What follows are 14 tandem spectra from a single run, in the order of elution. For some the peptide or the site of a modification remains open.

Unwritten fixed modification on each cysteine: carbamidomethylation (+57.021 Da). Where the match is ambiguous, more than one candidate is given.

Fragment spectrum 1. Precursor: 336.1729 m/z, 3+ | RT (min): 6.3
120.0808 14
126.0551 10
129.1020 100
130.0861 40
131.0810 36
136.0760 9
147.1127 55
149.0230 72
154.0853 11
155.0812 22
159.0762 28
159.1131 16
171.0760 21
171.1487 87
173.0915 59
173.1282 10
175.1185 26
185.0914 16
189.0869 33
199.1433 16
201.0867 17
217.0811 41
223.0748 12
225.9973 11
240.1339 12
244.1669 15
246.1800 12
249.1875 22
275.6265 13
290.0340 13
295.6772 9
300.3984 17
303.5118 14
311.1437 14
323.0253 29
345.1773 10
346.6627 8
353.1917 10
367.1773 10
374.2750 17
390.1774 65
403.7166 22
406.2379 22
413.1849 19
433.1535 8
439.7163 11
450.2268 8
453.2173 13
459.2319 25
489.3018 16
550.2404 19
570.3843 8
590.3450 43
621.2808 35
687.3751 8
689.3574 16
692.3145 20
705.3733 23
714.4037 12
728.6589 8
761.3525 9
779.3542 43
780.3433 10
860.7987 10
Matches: {"AETDTDKVK": "99%"}
Precursor neutral mass: 1005.497 Da
Assignments: y1-H2O at 129.1020, y1-NH3 at 130.0861, y1 at 147.1127, a2 at 173.0915, b2 at 201.0867, y2 at 246.1800, y5^2 at 295.6772, internal-TDK at 345.1773, y6^2 at 353.1917, y3 at 374.2750, y7^2 at 403.7166, internal-TDTD at 433.1535, y8-H2O^2 at 459.2319, y4 at 489.3018, y5 at 590.3450, y6-H2O at 687.3751, y6 at 705.3733

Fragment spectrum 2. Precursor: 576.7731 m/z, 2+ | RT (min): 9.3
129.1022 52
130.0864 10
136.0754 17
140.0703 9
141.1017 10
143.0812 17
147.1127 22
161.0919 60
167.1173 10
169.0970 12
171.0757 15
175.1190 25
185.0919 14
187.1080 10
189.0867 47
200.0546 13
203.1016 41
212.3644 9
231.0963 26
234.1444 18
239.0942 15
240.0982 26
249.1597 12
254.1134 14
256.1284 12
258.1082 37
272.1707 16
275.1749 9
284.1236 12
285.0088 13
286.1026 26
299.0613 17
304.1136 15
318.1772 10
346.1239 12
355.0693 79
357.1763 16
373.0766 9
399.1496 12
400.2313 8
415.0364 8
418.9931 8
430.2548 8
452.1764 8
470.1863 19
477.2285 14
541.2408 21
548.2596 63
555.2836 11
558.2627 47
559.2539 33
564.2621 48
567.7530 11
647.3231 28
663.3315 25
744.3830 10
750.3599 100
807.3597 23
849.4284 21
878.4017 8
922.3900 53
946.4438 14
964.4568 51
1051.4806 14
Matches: {"TSS[Formyl]VSVSNESK": "90%"}
Precursor neutral mass: 1151.532 Da
Assignments: y1-H2O at 129.1022, y1-NH3 at 130.0864, y1 at 147.1127, a2 at 161.0919, b2-H2O at 171.0757, b2 at 189.0867, y2 at 234.1444, b3-H2O at 286.1026, b3 at 304.1136, y4 at 477.2285, y5 at 564.2621, y6 at 663.3315, y7 at 750.3599, y8 at 849.4284, y9-H2O at 946.4438, y9 at 964.4568, y10 at 1051.4806

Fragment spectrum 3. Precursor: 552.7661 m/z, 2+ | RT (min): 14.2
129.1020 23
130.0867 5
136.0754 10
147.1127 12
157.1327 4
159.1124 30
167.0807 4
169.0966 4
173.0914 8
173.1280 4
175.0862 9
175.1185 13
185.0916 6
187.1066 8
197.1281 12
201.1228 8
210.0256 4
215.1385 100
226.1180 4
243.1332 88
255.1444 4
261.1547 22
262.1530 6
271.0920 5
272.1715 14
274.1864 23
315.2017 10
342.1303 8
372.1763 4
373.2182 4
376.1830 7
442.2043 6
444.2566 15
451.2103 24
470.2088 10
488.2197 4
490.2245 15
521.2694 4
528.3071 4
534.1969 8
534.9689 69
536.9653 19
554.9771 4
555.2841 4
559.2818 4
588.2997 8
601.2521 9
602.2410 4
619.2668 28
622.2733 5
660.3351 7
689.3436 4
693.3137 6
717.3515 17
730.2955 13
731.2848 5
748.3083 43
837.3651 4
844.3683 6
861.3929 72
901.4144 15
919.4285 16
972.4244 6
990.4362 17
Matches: {"LEIEENDNK isolated at M+1": "99%"}
Precursor neutral mass: 1103.518 Da (M+1 peak)
Assignments: y1-H2O at 129.1020, y1-NH3 at 130.0867, y1 at 147.1127, a2 at 215.1385, b2 at 243.1332, y2 at 261.1547, internal-EIE at 372.1763, y3 at 376.1830, y4 at 490.2245, y5-H2O at 601.2521, y5-NH3 at 602.2410, y5 at 619.2668, y6-H2O at 730.2955, y6-NH3 at 731.2848, y6 at 748.3083, y7-NH3 at 844.3683, y7 at 861.3929, y8-H2O at 972.4244, y8 at 990.4362

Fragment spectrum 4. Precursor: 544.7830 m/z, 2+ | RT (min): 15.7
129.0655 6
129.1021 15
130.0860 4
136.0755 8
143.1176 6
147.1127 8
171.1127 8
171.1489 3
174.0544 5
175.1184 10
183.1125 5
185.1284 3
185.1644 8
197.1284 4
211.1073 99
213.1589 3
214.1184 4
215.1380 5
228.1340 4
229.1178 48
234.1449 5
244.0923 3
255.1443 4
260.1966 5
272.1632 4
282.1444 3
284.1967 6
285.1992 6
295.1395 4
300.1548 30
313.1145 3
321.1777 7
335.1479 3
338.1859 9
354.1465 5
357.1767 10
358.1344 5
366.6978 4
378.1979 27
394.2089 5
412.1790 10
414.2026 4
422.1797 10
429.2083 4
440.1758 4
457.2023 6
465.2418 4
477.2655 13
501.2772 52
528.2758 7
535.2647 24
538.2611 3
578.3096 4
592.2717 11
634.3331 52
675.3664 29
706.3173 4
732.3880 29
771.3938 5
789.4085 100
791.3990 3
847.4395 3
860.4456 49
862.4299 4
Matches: unassigned
Precursor neutral mass: 1087.551 Da

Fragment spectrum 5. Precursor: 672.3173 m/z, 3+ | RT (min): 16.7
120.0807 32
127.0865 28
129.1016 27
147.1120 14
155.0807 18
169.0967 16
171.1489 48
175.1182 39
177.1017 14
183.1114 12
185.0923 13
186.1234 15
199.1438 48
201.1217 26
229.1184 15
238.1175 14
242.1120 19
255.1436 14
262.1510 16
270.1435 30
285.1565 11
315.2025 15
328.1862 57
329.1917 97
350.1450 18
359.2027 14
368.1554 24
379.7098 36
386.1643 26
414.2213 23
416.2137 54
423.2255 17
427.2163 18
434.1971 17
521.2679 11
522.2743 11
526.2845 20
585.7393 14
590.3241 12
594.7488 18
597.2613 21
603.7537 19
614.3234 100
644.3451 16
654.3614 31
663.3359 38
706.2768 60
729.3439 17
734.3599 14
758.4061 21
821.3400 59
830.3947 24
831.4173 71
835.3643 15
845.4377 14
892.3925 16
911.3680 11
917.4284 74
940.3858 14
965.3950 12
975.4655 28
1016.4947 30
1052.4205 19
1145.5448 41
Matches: {"SKN[Deamidated]SSSSGVGFGSPASSSSPAK isolated at M+1": "80%", "another sequence or form": "20%"}
Precursor neutral mass: 2013.930 Da (M+1 peak)
Assignments: F immonium at 120.0807, y1-H2O at 129.1016, y1 at 147.1120, y2-NH3 at 201.1217, y3 at 315.2025, y9^2 at 416.2137, y7 at 663.3359, y8 at 734.3599, y9 at 831.4173, b9 at 835.3643, b10 at 892.3925, y11 at 975.4655

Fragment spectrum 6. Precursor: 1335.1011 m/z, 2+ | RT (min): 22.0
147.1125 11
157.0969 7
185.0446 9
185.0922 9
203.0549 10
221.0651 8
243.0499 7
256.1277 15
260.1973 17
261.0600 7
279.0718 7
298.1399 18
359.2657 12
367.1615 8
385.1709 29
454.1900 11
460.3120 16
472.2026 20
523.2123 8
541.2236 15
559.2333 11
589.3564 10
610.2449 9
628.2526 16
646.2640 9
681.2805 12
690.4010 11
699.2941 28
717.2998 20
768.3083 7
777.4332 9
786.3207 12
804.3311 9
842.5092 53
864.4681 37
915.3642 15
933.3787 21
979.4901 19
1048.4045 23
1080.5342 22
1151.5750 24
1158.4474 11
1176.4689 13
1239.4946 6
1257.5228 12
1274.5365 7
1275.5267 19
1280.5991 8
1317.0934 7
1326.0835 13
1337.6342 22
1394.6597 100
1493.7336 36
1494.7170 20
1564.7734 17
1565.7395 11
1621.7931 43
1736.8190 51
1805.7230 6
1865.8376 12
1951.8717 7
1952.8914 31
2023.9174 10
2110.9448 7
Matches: {"SPAESSSASEN[Deamidated]GAVGGEATDSSTETVIK": "99%"}
Precursor neutral mass: 2668.188 Da
Assignments: y1 at 147.1125, a2 at 157.0969, b2 at 185.0922, b3 at 256.1277, y2 at 260.1973, internal-PAE at 298.1399, y3 at 359.2657, b4-H2O at 367.1615, b4 at 385.1709, b5-H2O at 454.1900, y4 at 460.3120, b5 at 472.2026, b6-H2O at 541.2236, b6 at 559.2333, y5 at 589.3564, b7-H2O at 628.2526, b7 at 646.2640, y6 at 690.4010, b8-H2O at 699.2941, b8 at 717.2998, y7 at 777.4332, b9-H2O at 786.3207, b9 at 804.3311, y8 at 864.4681, b10-H2O at 915.3642, b10 at 933.3787, y9 at 979.4901, b11 at 1048.4045, y10 at 1080.5342, y11 at 1151.5750, b13-H2O at 1158.4474, b13 at 1176.4689, b14-H2O at 1257.5228, b14 at 1275.5267, y12 at 1280.5991, prec-H2O^2 at 1326.0835, y13 at 1337.6342, y14 at 1394.6597, y15 at 1493.7336, y16 at 1564.7734, y17 at 1621.7931, y18 at 1736.8190, b20 at 1805.7230, y19 at 1865.8376, y20 at 1952.8914, y21 at 2023.9174, y22 at 2110.9448

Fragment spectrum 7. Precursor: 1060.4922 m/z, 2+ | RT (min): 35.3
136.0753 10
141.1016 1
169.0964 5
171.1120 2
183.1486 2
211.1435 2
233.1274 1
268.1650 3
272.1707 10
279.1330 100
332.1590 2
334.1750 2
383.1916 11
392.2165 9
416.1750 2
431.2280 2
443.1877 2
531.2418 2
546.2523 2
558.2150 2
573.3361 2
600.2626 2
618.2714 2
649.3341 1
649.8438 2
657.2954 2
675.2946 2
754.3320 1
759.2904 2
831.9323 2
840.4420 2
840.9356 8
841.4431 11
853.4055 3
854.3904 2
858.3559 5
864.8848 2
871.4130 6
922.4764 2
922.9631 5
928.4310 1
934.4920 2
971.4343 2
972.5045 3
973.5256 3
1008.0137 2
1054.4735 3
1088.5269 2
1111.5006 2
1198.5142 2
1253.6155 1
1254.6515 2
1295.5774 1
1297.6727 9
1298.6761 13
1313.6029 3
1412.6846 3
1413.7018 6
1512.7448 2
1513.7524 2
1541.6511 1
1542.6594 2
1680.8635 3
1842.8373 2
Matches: {"ATTEQSGPVGGDNVDSNVLPY": "90%"}
Precursor neutral mass: 2118.970 Da
Assignments: Y immonium at 136.0753, internal-LP-CO at 183.1486, internal-LP at 211.1435, y2 at 279.1330, y3 at 392.2165, internal-NVDS at 416.1750, b5 at 531.2418, b6-H2O at 600.2626, b6 at 618.2714, b7 at 675.2946, b8-H2O at 754.3320, b9-H2O at 853.4055, b9-NH3 at 854.3904, b9 at 871.4130, b10 at 928.4310, b14-H2O at 1295.5774, b14 at 1313.6029

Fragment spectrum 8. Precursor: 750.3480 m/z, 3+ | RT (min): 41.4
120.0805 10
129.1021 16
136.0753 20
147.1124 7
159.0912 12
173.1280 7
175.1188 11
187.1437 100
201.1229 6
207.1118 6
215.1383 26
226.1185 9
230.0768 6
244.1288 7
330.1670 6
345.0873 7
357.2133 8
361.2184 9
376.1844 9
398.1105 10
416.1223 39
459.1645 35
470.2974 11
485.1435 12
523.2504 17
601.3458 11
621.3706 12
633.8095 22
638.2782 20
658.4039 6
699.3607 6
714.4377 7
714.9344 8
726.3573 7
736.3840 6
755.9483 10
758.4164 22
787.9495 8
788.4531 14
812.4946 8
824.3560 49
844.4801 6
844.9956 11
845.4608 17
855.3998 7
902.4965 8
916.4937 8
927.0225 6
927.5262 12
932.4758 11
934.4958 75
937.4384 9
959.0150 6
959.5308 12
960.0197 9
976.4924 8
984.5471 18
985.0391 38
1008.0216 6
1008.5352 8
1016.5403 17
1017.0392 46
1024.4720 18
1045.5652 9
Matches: {"DKLINDYNTM[Oxidation]SIWDFNDK isolated at M+1": "99%"}
Precursor neutral mass: 2248.022 Da (M+1 peak)
Assignments: F immonium at 120.0805, y1-H2O at 129.1021, Y immonium at 136.0753, y1 at 147.1124, W immonium at 159.0912, b2-H2O at 226.1185, b2 at 244.1288, b3 at 357.2133, y3 at 376.1844, b4 at 470.2974, y4 at 523.2504, y5 at 638.2782, b6 at 699.3607, y6 at 824.3560, y7 at 937.4384, y8 at 1024.4720

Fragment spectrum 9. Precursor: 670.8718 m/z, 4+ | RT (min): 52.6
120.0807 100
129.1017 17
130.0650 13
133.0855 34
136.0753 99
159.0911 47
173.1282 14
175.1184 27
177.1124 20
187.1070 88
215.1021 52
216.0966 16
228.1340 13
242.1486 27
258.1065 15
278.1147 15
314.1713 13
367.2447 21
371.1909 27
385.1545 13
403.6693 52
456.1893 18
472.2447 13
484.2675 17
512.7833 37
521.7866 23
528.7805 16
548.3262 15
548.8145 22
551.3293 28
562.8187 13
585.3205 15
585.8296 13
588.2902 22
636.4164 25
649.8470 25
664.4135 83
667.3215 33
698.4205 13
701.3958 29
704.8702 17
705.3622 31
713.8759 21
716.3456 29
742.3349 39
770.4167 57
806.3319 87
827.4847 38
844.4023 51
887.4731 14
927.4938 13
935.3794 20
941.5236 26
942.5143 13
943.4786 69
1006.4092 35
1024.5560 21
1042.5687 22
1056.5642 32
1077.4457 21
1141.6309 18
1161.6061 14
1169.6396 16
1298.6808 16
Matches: {"RPIPSIYNTVLQELIVQQHLM[Dioxidation]R": "85%", "another sequence or form": "15%"}
Precursor neutral mass: 2679.458 Da
Assignments: Y immonium at 136.0753, y1 at 175.1184, internal-NT at 216.0966, internal-VQ at 228.1340, internal-LQ at 242.1486, internal-QE at 258.1065, internal-YN at 278.1147, b3 at 367.2447, internal-LQE at 371.1909, y7^2 at 472.2447, b9-H2O^2 at 512.7833, b9^2 at 521.7866, y8^2 at 528.7805, b5 at 551.3293, b10-NH3^2 at 562.8187, y9^2 at 585.3205, y4 at 588.2902, a6 at 636.4164, y10^2 at 649.8470, b6 at 664.4135, y11-H2O^2 at 704.8702, y11-NH3^2 at 705.3622, y11^2 at 713.8759, y5 at 716.3456, y12^2 at 770.4167, b7 at 827.4847, y6 at 844.4023, y15^2 at 927.4938, b8 at 941.5236, y7 at 943.4786, b9-H2O at 1024.5560, b9 at 1042.5687, y8 at 1056.5642, b10 at 1141.6309, y9 at 1169.6396, y10 at 1298.6808

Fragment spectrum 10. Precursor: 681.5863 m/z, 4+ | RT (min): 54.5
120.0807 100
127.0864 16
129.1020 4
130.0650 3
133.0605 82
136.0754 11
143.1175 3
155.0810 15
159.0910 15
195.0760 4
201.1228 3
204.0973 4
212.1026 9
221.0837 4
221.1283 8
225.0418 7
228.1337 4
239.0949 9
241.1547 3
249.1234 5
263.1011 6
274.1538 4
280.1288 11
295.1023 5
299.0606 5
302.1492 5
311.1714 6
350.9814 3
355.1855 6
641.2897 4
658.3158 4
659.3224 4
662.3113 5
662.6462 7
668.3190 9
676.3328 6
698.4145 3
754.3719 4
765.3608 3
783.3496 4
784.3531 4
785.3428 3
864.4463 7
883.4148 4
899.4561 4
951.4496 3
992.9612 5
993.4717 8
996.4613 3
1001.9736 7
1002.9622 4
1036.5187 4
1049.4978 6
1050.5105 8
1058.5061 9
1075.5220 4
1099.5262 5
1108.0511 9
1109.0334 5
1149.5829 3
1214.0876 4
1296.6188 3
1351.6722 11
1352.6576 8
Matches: {"GPFENLLQHLSDPW[Oxidation]HNTIVQTFN": "45%", "GPFENLLQHLSDPWH[Oxidation]NTIVQTFN": "15%", "GPFENLLQHLSDP[Oxidation]WHNTIVQTFN": "10%", "another sequence or form": "30%"}
Precursor neutral mass: 2722.316 Da
Assignments for the first candidate: F immonium at 120.0807, a2 at 127.0864, y1 at 133.0605, b2 at 155.0810, W immonium at 159.0910, internal-LS at 201.1228, internal-TF-CO at 221.1283, internal-NL at 228.1337, internal-TF at 249.1234, y2-NH3 at 263.1011, a3 at 274.1538, y2 at 280.1288, b3 at 302.1492, b6-NH3 at 641.2897, b6 at 658.3158, b17^3 at 668.3190, b12^2 at 676.3328, b7-NH3 at 754.3719, internal-PW[Oxidation]HNTI at 765.3608, b8 at 899.4561, b16^2 at 951.4496, b17-H2O^2 at 992.9612, b17-NH3^2 at 993.4717, b17^2 at 1001.9736, b9 at 1036.5187, b18-H2O^2 at 1049.4978, b18^2 at 1058.5061, b19-NH3^2 at 1099.5262, b19^2 at 1108.0511, b21-NH3^2 at 1214.0876, b12 at 1351.6722

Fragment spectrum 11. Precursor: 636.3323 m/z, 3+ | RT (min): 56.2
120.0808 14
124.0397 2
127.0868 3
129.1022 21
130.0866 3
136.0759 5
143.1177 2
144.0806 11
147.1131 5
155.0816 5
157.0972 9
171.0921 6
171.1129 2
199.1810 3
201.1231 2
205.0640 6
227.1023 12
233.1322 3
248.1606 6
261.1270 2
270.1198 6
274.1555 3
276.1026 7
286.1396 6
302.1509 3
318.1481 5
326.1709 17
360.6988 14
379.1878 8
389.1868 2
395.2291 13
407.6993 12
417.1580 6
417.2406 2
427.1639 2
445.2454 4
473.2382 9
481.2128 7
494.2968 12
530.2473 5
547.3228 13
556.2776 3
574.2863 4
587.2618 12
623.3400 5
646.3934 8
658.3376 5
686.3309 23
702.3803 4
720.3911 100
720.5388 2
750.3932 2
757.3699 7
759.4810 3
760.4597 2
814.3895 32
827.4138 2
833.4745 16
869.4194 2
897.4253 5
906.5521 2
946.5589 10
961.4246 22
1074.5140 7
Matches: {"[Formyl]-WAMLGVAGM[Oxidation]LLPEVFTK": "90%"}
Precursor neutral mass: 1905.975 Da
Assignments: F immonium at 120.0808, y1-H2O at 129.1022, y1-NH3 at 130.0866, internal-LG-CO at 143.1177, y1 at 147.1131, internal-GV at 157.0972, internal-LG at 171.1129, internal-GM[Oxidation] at 205.0640, internal-PE at 227.1023, internal-M[Oxidation]L-CO at 233.1322, y2 at 248.1606, internal-M[Oxidation]L at 261.1270, internal-AGM[Oxidation] at 276.1026, internal-MLG at 302.1509, internal-GM[Oxidation]L at 318.1481, internal-PEV at 326.1709, y6^2 at 360.6988, internal-AGM[Oxidation]L at 389.1868, y3 at 395.2291, b3 at 417.1580, y7^2 at 417.2406, internal-PEVF at 473.2382, y4 at 494.2968, b4 at 530.2473, internal-PEVFT at 574.2863, b5 at 587.2618, y5 at 623.3400, a6 at 658.3376, b6 at 686.3309, y6-H2O at 702.3803, y6 at 720.3911, b7 at 757.3699, b8 at 814.3895, y7 at 833.4745, b9-CH4SO at 897.4253, y8 at 946.5589, b9 at 961.4246, b10 at 1074.5140

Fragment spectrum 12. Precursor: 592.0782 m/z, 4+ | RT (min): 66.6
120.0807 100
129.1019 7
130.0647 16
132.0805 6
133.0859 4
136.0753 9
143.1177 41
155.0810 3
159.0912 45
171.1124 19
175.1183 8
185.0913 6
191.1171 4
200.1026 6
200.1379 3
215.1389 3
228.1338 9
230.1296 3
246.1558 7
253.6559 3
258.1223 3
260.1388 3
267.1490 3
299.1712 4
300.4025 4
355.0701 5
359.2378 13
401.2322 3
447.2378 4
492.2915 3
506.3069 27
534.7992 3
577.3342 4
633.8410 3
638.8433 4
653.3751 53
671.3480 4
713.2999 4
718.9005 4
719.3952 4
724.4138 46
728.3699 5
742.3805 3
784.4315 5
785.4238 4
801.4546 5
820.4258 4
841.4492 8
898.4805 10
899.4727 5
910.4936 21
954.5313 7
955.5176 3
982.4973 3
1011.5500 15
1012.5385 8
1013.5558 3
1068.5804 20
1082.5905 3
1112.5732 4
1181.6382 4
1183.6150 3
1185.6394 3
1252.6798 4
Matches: {"AVGVTHYLLGGIATTWAFFLAR isolated at M+1": "99%"}
Precursor neutral mass: 2364.284 Da (M+1 peak)
Assignments: F immonium at 120.0807, Y immonium at 136.0753, a2 at 143.1177, W immonium at 159.0912, b2 at 171.1124, y1 at 175.1183, a3 at 200.1379, b3 at 228.1338, internal-WA-CO at 230.1296, y2 at 246.1558, y4^2 at 253.6559, internal-WA at 258.1223, internal-GGIA at 299.1712, y3 at 359.2378, y7-NH3^2 at 447.2378, y4 at 506.3069, b11^2 at 534.7992, y5 at 653.3751, b15-H2O^2 at 718.9005, y6 at 724.4138, b7 at 728.3699, b8 at 841.4492, y7 at 910.4936, b9 at 954.5313, b10 at 1011.5500, b11 at 1068.5804, y9 at 1112.5732, y10 at 1183.6150, b13 at 1252.6798

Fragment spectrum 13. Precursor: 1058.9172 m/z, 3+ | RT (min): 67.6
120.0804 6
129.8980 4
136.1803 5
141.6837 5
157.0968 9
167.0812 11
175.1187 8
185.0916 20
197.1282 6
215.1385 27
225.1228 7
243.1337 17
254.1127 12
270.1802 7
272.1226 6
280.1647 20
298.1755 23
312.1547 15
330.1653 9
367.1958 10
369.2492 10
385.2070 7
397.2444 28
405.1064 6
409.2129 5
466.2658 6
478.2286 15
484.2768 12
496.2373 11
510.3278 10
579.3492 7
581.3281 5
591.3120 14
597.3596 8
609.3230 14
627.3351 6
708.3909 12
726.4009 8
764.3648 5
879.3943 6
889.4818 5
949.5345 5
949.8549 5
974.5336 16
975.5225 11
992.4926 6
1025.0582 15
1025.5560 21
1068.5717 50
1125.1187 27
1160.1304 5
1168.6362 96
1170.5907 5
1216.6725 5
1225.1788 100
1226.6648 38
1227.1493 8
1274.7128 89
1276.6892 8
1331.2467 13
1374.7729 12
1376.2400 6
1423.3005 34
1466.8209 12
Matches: {"ELSPSIVISLSTGLSLFLGRFVFFNFQR": "90%"}
Precursor neutral mass: 3173.730 Da
Assignments: F immonium at 120.0804, internal-SP-CO at 157.0968, internal-SP-H2O at 167.0812, y1 at 175.1187, internal-SP at 185.0916, a2 at 215.1385, b2-H2O at 225.1228, b2 at 243.1337, internal-SPS-H2O at 254.1127, internal-SPS at 272.1226, internal-LSP-H2O at 280.1647, internal-LSP at 298.1755, b3-H2O at 312.1547, b3 at 330.1653, internal-LSPS at 385.2070, internal-PSIV at 397.2444, b4-H2O at 409.2129, b5-H2O at 496.2373, internal-PSIVI at 510.3278, internal-PSIVIS at 597.3596, b6-H2O at 609.3230, b6 at 627.3351, b7-H2O at 708.3909, b7 at 726.4009, y14^2 at 889.4818, y16^2 at 974.5336, y17^2 at 1025.0582, y17^2 iso1 at 1025.5560, y18^2 at 1068.5717, y19^2 at 1125.1187, y20-NH3^2 at 1160.1304, y20^2 at 1168.6362, y21-NH3^2 at 1216.6725, y21^2 at 1225.1788, y22^2 at 1274.7128, y23^2 at 1331.2467, y24^2 at 1374.7729, y25^2 at 1423.3005, y26^2 at 1466.8209

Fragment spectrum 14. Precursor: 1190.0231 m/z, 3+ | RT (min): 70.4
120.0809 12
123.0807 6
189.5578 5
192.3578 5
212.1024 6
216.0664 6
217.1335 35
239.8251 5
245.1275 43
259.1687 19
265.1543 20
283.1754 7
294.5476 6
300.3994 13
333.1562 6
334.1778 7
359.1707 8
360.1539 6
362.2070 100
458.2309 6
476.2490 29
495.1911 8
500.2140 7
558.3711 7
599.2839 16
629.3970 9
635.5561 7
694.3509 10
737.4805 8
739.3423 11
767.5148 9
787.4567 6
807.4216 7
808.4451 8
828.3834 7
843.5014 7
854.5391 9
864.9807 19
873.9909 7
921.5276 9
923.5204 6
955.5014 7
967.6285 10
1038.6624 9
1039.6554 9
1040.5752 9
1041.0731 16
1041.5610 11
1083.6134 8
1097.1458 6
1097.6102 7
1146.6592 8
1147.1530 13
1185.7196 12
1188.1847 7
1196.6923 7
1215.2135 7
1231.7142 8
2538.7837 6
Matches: {"IRGTLLLSLAFM[Oxidation]EALTIYGLVVALALLFANPFV isolated at M+2": "90%"}
Precursor neutral mass: 3567.047 Da (M+2 peak)
Assignments: F immonium at 120.0809, internal-NP at 212.1024, internal-PF-CO at 217.1335, internal-PF at 245.1275, y2 at 265.1543, internal-FAN at 333.1562, internal-IYG at 334.1778, internal-NPF at 359.1707, y3 at 362.2070, y4 at 476.2490, internal-AFM[Oxidation]E at 495.1911, y6 at 694.3509, b7 at 767.5148, b8 at 854.5391, b16-H2O^2 at 864.9807, b16^2 at 873.9909, b17-H2O^2 at 921.5276, b9 at 967.6285, b10 at 1038.6624, b19^2 at 1040.5752, b19^2 iso1 at 1041.0731, b21^2 at 1146.6592, b21^2 iso1 at 1147.1530, b11 at 1185.7196, b23^2 at 1231.7142

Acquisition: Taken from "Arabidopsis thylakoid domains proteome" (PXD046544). Taxonomy: Arabidopsis thaliana. Sample details: strain: Col-0; genotype: wild type; material: thylakoid stroma lamellae fraction. The digesting enzyme was trypsin. Fragmentation was carried out by HCD, with Q Exactive as the instrument.